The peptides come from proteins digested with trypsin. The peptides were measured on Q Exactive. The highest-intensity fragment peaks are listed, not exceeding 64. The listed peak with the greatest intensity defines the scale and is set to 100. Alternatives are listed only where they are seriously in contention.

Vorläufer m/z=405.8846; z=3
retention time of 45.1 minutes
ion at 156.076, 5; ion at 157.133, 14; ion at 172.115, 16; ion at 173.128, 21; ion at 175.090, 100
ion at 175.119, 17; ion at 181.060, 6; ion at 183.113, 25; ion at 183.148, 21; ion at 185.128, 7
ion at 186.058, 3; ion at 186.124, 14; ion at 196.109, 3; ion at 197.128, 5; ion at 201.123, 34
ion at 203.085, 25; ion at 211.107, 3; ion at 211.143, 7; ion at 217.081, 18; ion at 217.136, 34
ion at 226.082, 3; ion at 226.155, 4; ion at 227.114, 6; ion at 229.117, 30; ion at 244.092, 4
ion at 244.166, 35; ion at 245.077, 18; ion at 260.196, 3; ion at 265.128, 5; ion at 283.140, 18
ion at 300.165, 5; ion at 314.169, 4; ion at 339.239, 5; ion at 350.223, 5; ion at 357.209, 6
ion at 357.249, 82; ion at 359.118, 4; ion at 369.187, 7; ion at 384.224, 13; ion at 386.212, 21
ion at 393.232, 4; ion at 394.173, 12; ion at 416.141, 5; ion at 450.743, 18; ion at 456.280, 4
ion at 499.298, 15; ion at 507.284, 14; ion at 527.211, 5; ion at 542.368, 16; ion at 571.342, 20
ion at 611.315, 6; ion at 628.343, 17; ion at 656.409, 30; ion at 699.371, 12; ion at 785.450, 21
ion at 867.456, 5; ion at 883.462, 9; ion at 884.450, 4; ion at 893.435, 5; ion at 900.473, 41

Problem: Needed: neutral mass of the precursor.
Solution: (m/z − 1.00728) × 3 = 1214.632 Da.

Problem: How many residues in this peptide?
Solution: It has 11 residues.

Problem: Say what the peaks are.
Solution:
- 260.20: y2 +IK
- 357.25: y3 +P
- 542.37: y5 +GK
- 656.41: y6 +N
- 785.45: y7 +E
- 393.23: y7++
- 900.47: y8 +D
- 450.74: y8++
- 507.28: y9++ +L
- 203.09: b2 +AM
- 339.24: y3-H2O
- 384.22: y7-H2O++
- 175.09: a2
- 183.15: internal PI-CO
- 186.12: internal GK
- 201.12: internal LD-CO
- 211.14: internal PI
- 217.08: internal DE-CO
- 226.08: internal EN-H2O
- 226.16: internal KP
- 229.12: internal LD
- 244.09: internal EN
- 245.08: internal DE
- 300.17: internal NGK
- 359.12: internal DEN
- 416.14: internal DENG

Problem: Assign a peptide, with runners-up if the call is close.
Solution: AMLDENGKPIK
Posterior probability: 0.99

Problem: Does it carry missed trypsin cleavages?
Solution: It has none.